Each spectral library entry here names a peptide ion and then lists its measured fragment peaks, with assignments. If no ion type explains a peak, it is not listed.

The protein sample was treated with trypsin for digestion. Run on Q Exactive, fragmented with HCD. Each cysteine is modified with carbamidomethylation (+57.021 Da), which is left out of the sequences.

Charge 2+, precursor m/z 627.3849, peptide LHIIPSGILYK
{129.103, 245} <y1-H2O>
{130.087, 100} <y1-NH3>
{136.076, 276} <imm Y>
{147.113, 200} <y1>
{199.180, 79} <internal-II-CO>
{223.155, 255} <a2>
{227.176, 46} <internal-II>
{242.114, 82} <internal-PSG>
{251.150, 999} <b2>
{284.197, 41} <internal-GIL>
{310.177, 102} <y2>
{346.225, 76} <b3-H2O>
{355.198, 152} <internal-IPSG>
{364.235, 527} <b3>
{390.237, 36} <internal-ILY>
{423.261, 107} <y3>
{468.283, 161} <internal-PSGIL>
{477.321, 56} <b4>
{593.365, 37} <y5>
{631.349, 66} <internal-PSGILY>
{718.424, 42} <b7>
{777.451, 297} <y7>
{831.508, 66} <b8>
{890.535, 170} <y8>
{1003.621, 136} <y9>
Confidence: 0.99

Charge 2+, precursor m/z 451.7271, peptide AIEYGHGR
{136.076, 999} <imm Y>
{157.109, 105} <y1-H2O>
{157.134, 929} <a2>
{158.092, 268} <y1-NH3>
{175.119, 700} <y1>
{185.129, 231} <b2>
{195.089, 86} <internal-GH>
{232.141, 104} <y2>
{350.662, 134} <y6-H2O++>
{426.221, 207} <y4>
{589.283, 461} <y5>
{700.316, 94} <y6-H2O>
{718.328, 461} <y6>
Confidence: 0.98

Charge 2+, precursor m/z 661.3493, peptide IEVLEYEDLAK
{129.102, 73} <y1-H2O>
{130.087, 39} <y1-NH3>
{136.076, 59} <imm Y>
{147.113, 74} <y1>
{185.165, 127} <internal-VL-CO>
{200.140, 14} <y2-H2O>
{201.124, 80} <y2-NH3>
{213.160, 77} <internal-VL>
{215.139, 617} <a2>
{218.150, 76} <y2>
{229.119, 53} <internal-EV>
{243.134, 999} <b2>
{245.076, 34} <internal-ED>
{265.118, 37} <internal-EY-CO>
{275.103, 30} <internal-EY-H2O>
{293.113, 54} <internal-EY>
{300.155, 22} <internal-DLA>
{324.192, 39} <b3-H2O>
{331.234, 104} <y3>
{340.150, 13} <internal-EDL-H2O>
{342.203, 210} <b3>
{358.161, 27} <internal-EDL>
{404.145, 21} <internal-EYE-H2O>
{406.198, 24} <internal-LEY>
{408.140, 109} <internal-YED>
{422.155, 13} <internal-EYE>
{429.197, 15} <internal-EDLA>
{446.261, 112} <y4>
{471.247, 21} <internal-EVLE>
{521.226, 29} <internal-YEDL>
{535.240, 15} <internal-LEYE>
{537.182, 43} <internal-EYED>
{557.291, 14} <y5-H2O>
{575.304, 80} <y5>
{738.367, 179} <y6>
{849.399, 61} <y7-H2O>
{867.409, 204} <y7>
{980.493, 237} <y8>
{1079.562, 201} <y9>
{1208.605, 46} <y10>
Confidence: 0.99